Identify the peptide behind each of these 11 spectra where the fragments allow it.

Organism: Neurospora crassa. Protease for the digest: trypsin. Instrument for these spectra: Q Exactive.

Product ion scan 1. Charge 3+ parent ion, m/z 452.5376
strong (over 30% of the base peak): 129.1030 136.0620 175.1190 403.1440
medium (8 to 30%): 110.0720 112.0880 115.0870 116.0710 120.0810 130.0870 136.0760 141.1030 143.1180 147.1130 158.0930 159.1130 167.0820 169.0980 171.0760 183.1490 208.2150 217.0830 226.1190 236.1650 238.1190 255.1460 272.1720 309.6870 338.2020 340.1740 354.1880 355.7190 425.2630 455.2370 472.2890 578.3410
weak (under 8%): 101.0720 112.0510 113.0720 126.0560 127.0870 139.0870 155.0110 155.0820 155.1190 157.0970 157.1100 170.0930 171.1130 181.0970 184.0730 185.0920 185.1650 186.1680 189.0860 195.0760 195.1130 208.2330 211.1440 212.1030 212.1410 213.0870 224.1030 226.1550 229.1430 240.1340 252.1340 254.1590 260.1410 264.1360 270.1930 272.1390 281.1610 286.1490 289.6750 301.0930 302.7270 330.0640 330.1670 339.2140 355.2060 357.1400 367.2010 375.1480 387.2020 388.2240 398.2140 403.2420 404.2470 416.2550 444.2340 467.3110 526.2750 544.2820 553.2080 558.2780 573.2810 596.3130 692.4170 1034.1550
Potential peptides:
1) SEIYPAAAGGS(+79.97)PR (0.90)
Elemental formula: C55H87N16O22P; Calculated mass: 1354.5918 Da; Error: -0.6 ppm; Intensity explained: 21%
What each peak is: y1 (175.1190), y2 (272.1720), imm(R-NH3) (112.0880), imm(Y) (136.0760), y2-NH3 (255.1460), y5-H3PO4 (455.2370), b2 (217.0830), y1-NH3 (158.0930), a2 (189.0860), y6-H3PO4 (526.2750), y4-H3PO4 (398.2140), y1-H2O (157.1100), y2-H2O (254.1590), b3 (330.1670), y8-NH3(2+) (375.1480), y5 (553.2080)

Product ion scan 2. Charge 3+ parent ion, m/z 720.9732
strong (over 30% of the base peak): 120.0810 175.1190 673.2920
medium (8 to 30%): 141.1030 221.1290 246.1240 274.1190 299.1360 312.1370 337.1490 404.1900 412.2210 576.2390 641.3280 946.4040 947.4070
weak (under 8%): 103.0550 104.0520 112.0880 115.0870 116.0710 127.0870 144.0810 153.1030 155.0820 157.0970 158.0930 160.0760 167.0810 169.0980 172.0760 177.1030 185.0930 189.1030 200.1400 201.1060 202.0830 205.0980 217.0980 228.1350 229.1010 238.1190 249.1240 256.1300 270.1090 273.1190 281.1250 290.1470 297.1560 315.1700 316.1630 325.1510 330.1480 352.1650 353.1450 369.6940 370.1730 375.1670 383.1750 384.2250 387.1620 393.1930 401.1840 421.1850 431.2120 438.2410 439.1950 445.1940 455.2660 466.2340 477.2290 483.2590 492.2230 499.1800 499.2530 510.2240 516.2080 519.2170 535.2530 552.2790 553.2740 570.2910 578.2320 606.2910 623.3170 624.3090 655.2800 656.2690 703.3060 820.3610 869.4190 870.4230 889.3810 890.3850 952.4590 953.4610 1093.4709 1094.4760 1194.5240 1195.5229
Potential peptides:
1) APSNISAPMTFGS(+79.97)FPGDNDR (0.98)
Elemental formula: C89H134N25O34PS; Calculated mass: 2159.8983 Da; Error: -0.3 ppm; Intensity explained: 77%
What each peak is: imm(F) (120.0810), y6 (673.2920), y1 (175.1190), y6(2+) (337.1490), y3 (404.1900), y5 (576.2390), internal PSN (299.1360), y9-H3PO4 (946.4040), b7 (641.3280), internal TF-CO (221.1290), internal PMT-H2O (312.1370), internal PSNI (412.2210), a2 (141.1030), b2 (169.0980), internal PSN-H2O (281.1250), b5 (483.2590), b4 (370.1730), internal PMT (330.1480), internal PM (229.1010), a5 (455.2660), b7-H2O (623.3170), internal PM-CO (201.1060), internal SN (202.0830), b6-H2O (552.2790), y2 (290.1470), y4 (519.2170), y6-NH3 (656.2690), b6 (570.2910), internal PGDND (499.1800), internal PGD (270.1090), y10-H3PO4 (1093.4709), internal TF (249.1240), y3-NH3 (387.1620), internal PS (185.0930), y1-NH3 (158.0930), b3-H2O (238.1190), b3 (256.1300), y8-H3PO4 iso1 (890.3850), internal PG (155.0820), y7 (820.3610), y8-H3PO4 (889.3810), internal FG (205.0980), a3 (228.1350), imm(R-NH3) (112.0880), b5-NH3 (466.2340), b4-H2O (352.1650), y2-NH3 (273.1190), internal PS-H2O (167.0810), y6-H2O (655.2800), y11-H3PO4 (1194.5240), internal PG-CO (127.0870), b10-H2O (952.4590), internal FG-CO (177.1030), y8-H3PO4(2+) (445.1940), internal SNI-H2O (297.1560), b4-NH3 (353.1450), internal PS-CO (157.0970), internal PSNIS (499.2530), b9 (869.4190), internal APMT (401.1840), imm(M) (104.0520), internal SNI (315.1700)

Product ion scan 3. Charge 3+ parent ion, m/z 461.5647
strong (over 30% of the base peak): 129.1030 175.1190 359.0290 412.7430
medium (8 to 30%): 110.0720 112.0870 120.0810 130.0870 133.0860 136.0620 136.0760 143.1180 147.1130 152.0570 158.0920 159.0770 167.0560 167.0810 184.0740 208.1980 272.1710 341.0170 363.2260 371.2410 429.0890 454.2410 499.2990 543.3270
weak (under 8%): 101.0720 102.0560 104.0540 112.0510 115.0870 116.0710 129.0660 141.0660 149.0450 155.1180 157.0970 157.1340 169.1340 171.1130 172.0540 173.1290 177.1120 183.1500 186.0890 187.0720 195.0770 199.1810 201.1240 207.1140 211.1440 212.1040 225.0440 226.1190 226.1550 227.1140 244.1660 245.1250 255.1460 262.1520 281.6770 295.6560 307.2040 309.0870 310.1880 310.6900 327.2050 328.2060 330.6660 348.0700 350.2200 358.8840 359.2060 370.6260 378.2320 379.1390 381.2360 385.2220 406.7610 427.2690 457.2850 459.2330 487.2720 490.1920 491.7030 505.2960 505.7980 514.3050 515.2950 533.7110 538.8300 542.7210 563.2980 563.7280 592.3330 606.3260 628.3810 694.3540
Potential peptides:
1) TS(+79.97)SNTLRPAISR (0.55)
2) TSS(+79.97)NTLRPAISR (0.30)
The peaks do not settle the modification site.
What each peak is, taking the likeliest candidate: y1 (175.1190), y5(2+) (272.1710), y1-NH3 (158.0920), y5 (543.3270), imm(R-NH3) (112.0870), y9(2+) (514.3050), y11-H3PO4(2+) (592.3330), y2 (262.1520), y2-NH3 (245.1250), y8(2+) (457.2850), y9-NH3(2+) (505.7980), y9-H2O(2+) (505.2960), y7(2+) (406.7610), y6(2+) (350.2200)

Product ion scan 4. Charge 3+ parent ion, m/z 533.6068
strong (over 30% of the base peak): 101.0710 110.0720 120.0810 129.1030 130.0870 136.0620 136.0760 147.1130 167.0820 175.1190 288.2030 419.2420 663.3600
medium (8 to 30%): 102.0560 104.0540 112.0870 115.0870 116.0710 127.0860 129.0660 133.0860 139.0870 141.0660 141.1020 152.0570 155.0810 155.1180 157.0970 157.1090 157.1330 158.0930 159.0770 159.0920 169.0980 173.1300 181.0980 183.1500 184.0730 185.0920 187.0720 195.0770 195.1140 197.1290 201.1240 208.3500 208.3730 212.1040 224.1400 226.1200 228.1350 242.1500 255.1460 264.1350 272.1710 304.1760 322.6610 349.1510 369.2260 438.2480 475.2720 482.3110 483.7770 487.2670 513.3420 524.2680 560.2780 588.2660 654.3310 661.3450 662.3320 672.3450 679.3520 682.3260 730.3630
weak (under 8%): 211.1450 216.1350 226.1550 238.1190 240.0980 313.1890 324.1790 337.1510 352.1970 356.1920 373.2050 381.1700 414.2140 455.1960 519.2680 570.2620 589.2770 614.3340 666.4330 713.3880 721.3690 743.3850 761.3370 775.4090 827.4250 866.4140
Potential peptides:
1) GGIQIQLQPQS(+79.97)PPR (0.90)
Elemental formula: C66H112N21O23P; Calculated mass: 1597.7978 Da; Error: +0.5 ppm; Intensity explained: 18%
What each peak is: y1 (175.1190), y6-H3PO4 (663.3600), imm(Q) (101.0710), y2-NH3 (255.1460), y3 (369.2260), y2 (272.1710), imm(R-NH3) (112.0870), y1-NH3 (158.0930), b3 (228.1350), y4-H3PO4 (438.2480), y1-H2O (157.1090), y3-NH3 (352.1970), y6(2+) (381.1700), y6 (761.3370), b4 (356.1920)

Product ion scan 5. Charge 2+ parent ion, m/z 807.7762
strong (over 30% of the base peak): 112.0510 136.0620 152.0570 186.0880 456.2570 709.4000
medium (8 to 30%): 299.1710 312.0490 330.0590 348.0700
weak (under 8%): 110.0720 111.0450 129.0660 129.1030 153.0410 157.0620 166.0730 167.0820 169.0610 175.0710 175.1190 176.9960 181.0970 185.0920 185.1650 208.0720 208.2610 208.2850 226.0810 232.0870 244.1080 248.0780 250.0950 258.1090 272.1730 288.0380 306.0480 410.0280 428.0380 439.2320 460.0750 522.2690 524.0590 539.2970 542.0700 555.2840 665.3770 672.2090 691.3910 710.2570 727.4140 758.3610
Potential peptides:
1) GQIVT(+79.97)TESDDDTSS(+79.97) (0.20)
2) GQIVTT(+79.97)ESDDDTSS(+79.97) (0.10)
3) GQIVTTES(+79.97)DDDTSS(+79.97) (0.10)
The peaks do not settle the modification site.
What each peak is, taking the likeliest candidate: b2 (186.0880), b3 (299.1710), b2-NH3 (169.0610), y2-H3PO4 (175.0710)

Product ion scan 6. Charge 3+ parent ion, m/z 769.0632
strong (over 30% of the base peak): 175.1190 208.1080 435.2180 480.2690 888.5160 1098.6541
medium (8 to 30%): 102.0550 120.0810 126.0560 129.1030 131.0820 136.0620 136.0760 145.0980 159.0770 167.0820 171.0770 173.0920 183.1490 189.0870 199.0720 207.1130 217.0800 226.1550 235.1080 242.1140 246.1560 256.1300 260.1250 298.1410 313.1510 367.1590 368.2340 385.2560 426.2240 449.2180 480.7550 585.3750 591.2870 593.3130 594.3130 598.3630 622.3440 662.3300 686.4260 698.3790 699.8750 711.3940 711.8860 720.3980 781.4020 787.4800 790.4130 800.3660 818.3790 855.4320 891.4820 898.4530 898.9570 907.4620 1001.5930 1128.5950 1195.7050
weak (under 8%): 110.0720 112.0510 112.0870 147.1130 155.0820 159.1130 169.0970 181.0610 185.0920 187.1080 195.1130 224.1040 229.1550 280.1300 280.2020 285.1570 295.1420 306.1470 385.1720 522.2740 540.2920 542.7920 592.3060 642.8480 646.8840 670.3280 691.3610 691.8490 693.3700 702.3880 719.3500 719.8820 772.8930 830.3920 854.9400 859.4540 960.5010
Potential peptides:
1) KPS(+79.97)VVASS(+79.97)PPPPITTTSIPIR (0.70)
2) KPS(+79.97)VVAS(+79.97)SPPPPITTTSIPIR (0.20)
The peaks do not settle the modification site.
What each peak is, taking the likeliest candidate: y1 (175.1190), y10 (1098.6541), y8 (888.5160), y11(2+) (598.3630), y11 (1195.7050), b6 (662.3300), y17-NH3(2+) (898.9570), b2 (226.1550), y3 (385.2560), b8-H3PO4 (818.3790), y7 (787.4800), y6 (686.4260), b17-H3PO4(2+) (855.4320), b5 (591.2870), y9 (1001.5930), y3-NH3 (368.2340), y5 (585.3750), y17(2+) (907.4620), y12(2+) (646.8840), imm(R-NH3) (112.0870), b19-H3PO4(2+) (960.5010)

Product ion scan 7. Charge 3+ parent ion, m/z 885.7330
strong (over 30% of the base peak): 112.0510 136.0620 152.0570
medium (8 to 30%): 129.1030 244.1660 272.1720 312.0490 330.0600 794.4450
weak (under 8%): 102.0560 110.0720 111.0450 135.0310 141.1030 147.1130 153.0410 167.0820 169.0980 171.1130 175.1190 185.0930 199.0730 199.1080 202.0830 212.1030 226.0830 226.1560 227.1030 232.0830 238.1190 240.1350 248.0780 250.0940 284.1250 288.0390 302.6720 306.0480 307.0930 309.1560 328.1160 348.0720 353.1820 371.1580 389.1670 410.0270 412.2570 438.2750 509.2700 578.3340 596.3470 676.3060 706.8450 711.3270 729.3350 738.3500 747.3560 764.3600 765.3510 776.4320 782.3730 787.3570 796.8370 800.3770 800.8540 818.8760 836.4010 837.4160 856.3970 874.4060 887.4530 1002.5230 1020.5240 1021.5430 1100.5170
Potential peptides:
1) ESEKPASAPTNGASNNPEPTPS(+79.97)PAPK (0.80)
2) ESEKPASAPTNGASNNPEPT(+79.97)PSPAPK (0.10)
The peaks do not settle the modification site.
What each peak is, taking the likeliest candidate: y1-H2O (129.1030), y2 (244.1660), y6-H3PO4 (578.3340), y8-H3PO4 (776.4320), y4 (412.2570), y10-H3PO4 (1002.5230), y6 (676.3060), y8-H2O (856.3970), b8 (800.3770), y2-H2O (226.1560), b8-H2O (782.3730), a1 (102.0560), b7 (729.3350), y8 (874.4060), b2-H2O (199.0730), y1 (147.1130), b3-H2O (328.1160), b7-H2O (711.3270)

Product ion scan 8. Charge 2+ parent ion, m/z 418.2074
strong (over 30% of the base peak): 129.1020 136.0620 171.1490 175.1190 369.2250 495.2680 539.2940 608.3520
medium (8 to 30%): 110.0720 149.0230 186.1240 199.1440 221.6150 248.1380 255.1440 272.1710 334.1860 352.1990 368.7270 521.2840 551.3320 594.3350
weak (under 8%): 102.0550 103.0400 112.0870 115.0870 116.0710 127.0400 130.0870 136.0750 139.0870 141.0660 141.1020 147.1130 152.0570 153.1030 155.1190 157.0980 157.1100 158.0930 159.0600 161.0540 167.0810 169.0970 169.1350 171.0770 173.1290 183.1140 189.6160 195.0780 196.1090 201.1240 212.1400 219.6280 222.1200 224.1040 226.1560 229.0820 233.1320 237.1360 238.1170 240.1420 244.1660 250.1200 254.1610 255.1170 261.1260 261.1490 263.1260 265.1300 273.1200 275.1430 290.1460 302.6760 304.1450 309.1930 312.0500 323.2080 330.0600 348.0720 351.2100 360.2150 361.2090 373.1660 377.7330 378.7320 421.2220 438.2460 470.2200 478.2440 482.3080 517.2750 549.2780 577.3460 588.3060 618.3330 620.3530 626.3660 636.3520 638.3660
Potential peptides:
1) VVTS(+79.97)PPR (0.95)
Elemental formula: C33H59N10O13P; Calculated mass: 834.4001 Da; Error: +0.2 ppm; Intensity explained: 31%
What each peak is: a2 (171.1490), y3 (369.2250), y1 (175.1190), y5-H3PO4 (539.2940), y3-NH3 (352.1990), y2 (272.1710), b2 (199.1440), y2-NH3 (255.1440), imm(R-NH3) (112.0870), y4-H3PO4 (438.2460), y6-H3PO4 (638.3660), y1-NH3 (158.0930), y4-H3PO4(2+) (219.6280), y2-H2O (254.1610), y1-H2O (157.1100)

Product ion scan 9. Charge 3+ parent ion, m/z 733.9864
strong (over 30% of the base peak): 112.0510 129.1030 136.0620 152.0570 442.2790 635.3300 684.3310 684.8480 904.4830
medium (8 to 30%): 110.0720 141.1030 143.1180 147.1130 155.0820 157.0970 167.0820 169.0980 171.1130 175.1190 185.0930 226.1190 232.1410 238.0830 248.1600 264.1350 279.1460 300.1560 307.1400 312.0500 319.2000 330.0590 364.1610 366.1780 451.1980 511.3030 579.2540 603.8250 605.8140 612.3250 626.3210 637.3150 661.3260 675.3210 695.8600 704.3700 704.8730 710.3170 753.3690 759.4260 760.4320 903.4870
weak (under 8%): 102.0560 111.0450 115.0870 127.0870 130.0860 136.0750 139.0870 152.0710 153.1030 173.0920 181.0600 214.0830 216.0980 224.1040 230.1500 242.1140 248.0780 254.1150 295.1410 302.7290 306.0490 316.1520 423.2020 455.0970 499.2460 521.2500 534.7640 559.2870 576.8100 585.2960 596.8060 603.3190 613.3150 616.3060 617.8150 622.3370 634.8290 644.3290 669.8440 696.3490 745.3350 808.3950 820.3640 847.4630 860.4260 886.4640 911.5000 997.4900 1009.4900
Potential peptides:
1) AGPS(+79.97)SSGAPSPTNGGSAKS(+79.97)PLGR (0.25)
2) AGPSS(+79.97)SGAPSPTNGGSAKS(+79.97)PLGR (0.25)
3) AGPSSS(+79.97)GAPSPTNGGSAKS(+79.97)PLGR (0.25)
4) AGPSSSGAPS(+79.97)PTNGGSAKS(+79.97)PLGR (0.05)
The peaks do not settle the modification site.
What each peak is, taking the likeliest candidate: y4 (442.2790), y1 (175.1190), y5-H3PO4 (511.3030), y13(2+) (661.3260), y15-H3PO4(2+) iso1 (704.8730), y13-H3PO4(2+) (612.3250), y2 (232.1410), b3 (226.1190), y15-H3PO4(2+) (704.3700), y15(2+) (753.3690), y10 (1009.4900), y7 (808.3950), b4-H3PO4 (295.1410), y10-H3PO4 (911.5000)

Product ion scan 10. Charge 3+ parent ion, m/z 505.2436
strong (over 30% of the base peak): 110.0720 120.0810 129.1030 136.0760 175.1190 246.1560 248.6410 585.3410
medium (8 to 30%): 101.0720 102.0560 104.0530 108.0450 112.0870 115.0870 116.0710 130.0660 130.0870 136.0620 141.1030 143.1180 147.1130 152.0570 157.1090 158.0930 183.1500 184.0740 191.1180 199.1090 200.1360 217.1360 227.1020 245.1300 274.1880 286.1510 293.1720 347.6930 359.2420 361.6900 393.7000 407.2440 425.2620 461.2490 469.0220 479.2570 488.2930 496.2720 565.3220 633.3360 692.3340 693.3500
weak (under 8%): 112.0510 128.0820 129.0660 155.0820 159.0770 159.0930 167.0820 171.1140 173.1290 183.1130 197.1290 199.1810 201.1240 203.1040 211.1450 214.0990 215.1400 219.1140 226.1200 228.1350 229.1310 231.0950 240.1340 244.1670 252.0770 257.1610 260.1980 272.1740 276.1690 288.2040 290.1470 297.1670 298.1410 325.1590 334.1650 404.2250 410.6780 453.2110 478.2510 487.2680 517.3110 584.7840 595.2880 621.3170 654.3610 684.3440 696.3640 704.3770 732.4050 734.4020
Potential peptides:
1) KRDSS(+79.97)QFPEAIR (0.70)
2) KRDS(+79.97)SQFPEAIR (0.30)
The peaks do not settle the modification site.
What each peak is, taking the likeliest candidate: imm(F) (120.0810), y1 (175.1190), y5 (585.3410), y1-NH3 (158.0930), imm(R-NH3) (112.0870), imm(E) (102.0560), imm(Q) (101.0720), y3 (359.2420), y5(2+) (293.1720), y1-H2O (157.1090), internal PEA (298.1410), y6 (732.4050), b11-H3PO4(2+) (621.3170), b6-H3PO4 (684.3440), b4 (487.2680), y2 (288.2040)

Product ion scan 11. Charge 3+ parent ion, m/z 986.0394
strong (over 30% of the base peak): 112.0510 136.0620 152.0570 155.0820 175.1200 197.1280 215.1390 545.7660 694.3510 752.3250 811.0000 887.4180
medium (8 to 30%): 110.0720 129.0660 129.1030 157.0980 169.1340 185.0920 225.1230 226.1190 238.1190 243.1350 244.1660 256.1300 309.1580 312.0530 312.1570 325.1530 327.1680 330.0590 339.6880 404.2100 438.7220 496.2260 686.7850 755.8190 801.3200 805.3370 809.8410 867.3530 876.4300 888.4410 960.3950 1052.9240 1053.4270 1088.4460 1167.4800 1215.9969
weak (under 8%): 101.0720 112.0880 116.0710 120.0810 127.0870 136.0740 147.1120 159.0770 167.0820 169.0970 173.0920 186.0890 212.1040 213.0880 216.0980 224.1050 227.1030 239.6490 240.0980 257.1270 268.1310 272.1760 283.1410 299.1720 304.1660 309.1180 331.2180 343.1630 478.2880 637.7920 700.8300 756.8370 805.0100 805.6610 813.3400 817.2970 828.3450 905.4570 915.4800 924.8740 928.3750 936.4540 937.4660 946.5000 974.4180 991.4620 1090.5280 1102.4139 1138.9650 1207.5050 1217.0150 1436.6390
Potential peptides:
1) EISPGTAGQADDDGGDS(+79.97)DVDS(+79.97)EAEFRR (0.85)
Elemental formula: C111H172N34O57P2; Calculated mass: 2955.1081 Da; Error: -4.0 ppm; Intensity explained: 31%
What each peak is: a2 (215.1390), y1 (175.1200), y9-H3PO4(2+) (545.7660), internal PGT-H2O (238.1190), b3-H2O (312.1570), internal PGT (256.1300), b2 (243.1350), b2-H2O (225.1230), internal PGTA (327.1680), y14-H3PO4(2+) (801.3200), y7-H3PO4(2+) (438.7220), y5(2+) (339.6880), y6(2+) (404.2100), y8-H3PO4(2+) (496.2260), y7-H3PO4 (876.4300), y11-H3PO4(2+) (686.7850), y9-H3PO4 (1090.5280), internal SPGT (343.1630), y7 (974.4180), imm(F) (120.0810), internal AGQ (257.1270), imm(R-NH3) (112.0880), y3 (478.2880), imm(Q) (101.0720), y8-H3PO4 (991.4620), y4(2+) (304.1660), y3(2+) (239.6490), y2 (331.2180)